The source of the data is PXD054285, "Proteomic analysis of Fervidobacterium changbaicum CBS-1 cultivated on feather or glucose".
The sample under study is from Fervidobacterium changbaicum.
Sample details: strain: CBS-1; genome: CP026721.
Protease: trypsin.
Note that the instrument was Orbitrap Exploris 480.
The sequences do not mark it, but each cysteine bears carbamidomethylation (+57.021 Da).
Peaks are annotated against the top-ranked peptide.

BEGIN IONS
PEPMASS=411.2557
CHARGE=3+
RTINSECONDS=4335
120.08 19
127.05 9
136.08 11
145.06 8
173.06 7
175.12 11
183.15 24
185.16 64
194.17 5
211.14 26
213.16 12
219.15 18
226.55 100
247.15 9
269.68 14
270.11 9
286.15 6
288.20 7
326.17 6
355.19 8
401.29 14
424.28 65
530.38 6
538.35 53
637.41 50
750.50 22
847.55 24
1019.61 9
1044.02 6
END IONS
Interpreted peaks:
* 175.12 = y1 +R
* 288.20 = y2 +I
* 401.29 = y3 +L
* 538.35 = y4 +H
* 269.68 = y4++
* 637.41 = y5 +V
* 750.50 = y6 +L
* 847.55 = y7 +P
* 424.28 = y7++
* 1019.61 = y9 +GD
* 213.16 = b2 +VI
* 185.16 = a2
* 145.06 = int. GD-CO
* 173.06 = int. GD
* 183.15 = int. PL-CO
* 211.14 = int. PL
* 270.11 = int. GDP
Peptide call: VIGDPLVHLIR
Certainty: 0.99
Mods: none; Monoisotopic mass: 1230.7448 Da; Precursor error: +0.3 ppm; Intensity explained: 67%; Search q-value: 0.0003; Protein: Chemotaxis protein CheA (CBS1_00375, A0ABX5QPM3); Position in protein: 404-414; Taxon: Fervidobacterium changbaicum